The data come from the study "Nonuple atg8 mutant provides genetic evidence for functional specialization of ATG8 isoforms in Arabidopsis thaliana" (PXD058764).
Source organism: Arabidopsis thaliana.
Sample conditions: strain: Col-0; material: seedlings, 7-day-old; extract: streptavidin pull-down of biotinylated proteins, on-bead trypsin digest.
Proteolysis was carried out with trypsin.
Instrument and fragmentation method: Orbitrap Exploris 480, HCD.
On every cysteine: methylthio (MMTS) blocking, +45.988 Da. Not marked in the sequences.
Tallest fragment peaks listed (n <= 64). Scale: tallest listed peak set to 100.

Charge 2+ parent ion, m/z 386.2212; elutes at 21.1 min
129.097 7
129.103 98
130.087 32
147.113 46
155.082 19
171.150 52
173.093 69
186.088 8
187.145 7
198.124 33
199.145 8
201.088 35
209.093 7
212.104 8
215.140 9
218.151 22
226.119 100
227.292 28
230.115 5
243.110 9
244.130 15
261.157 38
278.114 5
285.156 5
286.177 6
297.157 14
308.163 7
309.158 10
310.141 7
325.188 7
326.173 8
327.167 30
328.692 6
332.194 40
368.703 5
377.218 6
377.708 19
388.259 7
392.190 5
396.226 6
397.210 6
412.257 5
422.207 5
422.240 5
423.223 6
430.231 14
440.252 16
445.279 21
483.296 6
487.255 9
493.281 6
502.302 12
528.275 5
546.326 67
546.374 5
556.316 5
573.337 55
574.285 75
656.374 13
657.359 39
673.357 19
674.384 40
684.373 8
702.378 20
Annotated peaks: y1 147.11 | y2 261.16 | y3 332.19 | y4 445.28 | y5 546.33 | y6 674.38 | b2 226.12 | b3 327.17 | b4 440.25 | y1-H2O 129.10 | y1-NH3 130.09 | y2-NH3 244.13 | y6-H2O 656.37 | y6-NH3 657.36 | y6-H2O++ 328.69 | b2-NH3 209.09 | b3-H2O 309.16 | b3-NH3 310.14 | b4-H2O 422.24 | b4-NH3 423.22 | b5-H2O 493.28 | a2 198.12 | a4 412.26 | precursor-H2O++ 377.22 | precursor-NH3++ 377.71 | internal AN 186.09 | internal TL-CO 187.15 | internal QT-H2O 212.10 | internal TL 215.14 | internal QT 230.12 | internal TLA 286.18
Potential peptides:
1. PQTLANK: 0.99
Elemental formula: C33H58N10O11 | Calculated mass: 770.4287 Da | Explained intensity: 57% | Bond coverage: 6 of 6 | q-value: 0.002 | Measured neutral mass: 770.428 Da | Stretches of unproven order: none